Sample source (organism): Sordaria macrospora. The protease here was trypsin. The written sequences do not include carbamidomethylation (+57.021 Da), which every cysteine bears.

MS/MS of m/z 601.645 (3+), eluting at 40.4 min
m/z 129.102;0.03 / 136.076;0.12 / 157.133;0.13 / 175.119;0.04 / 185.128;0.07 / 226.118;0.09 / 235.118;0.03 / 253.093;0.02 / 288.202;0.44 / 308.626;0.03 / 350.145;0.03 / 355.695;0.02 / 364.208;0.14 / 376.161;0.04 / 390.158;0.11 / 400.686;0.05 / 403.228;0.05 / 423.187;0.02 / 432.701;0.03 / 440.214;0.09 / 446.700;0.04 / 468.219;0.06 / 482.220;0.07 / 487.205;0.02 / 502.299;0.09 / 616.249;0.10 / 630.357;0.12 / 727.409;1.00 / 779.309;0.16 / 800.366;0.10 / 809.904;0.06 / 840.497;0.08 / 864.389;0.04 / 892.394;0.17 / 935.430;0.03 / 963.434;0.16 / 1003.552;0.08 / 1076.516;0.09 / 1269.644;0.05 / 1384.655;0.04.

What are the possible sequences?
LAPHDHEYLPQVDLR
Estimated confidence: secure

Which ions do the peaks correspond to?
727.409: y6
288.202: y2
963.434: b8
779.309: int. PHDHEY
364.208: y6^2+
157.133: a2
630.357: y5
136.076: imm(Y)
616.249: int. PHDHE
800.366: b7
502.299: y4
1076.516: b9
440.214: int. PQVD
226.118: int. PQ
1003.552: y8
840.497: y7
482.220: b8^2+
185.128: b2
809.904: y13^2+
1269.644: y10
400.686: b7^2+
403.228: y3
175.119: y1
935.430: a8
350.145: int. PHD
235.118: int. PH
355.695: y6-17^2+
487.205: int. PHDH
253.093: int. HD

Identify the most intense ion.
m/z 727.409 corresponds to y6, i.e. the last 6 residues (PQVDLR), charge 1+.

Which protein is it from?
Uncharacterized protein (SMACR_07351, A0A8S8ZNR5), residues 8 to 22.

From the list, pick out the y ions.
y1, y2, y3, y4, y5, y6, y7, y8, y10 and y13.

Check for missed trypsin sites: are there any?
No missed cleavages.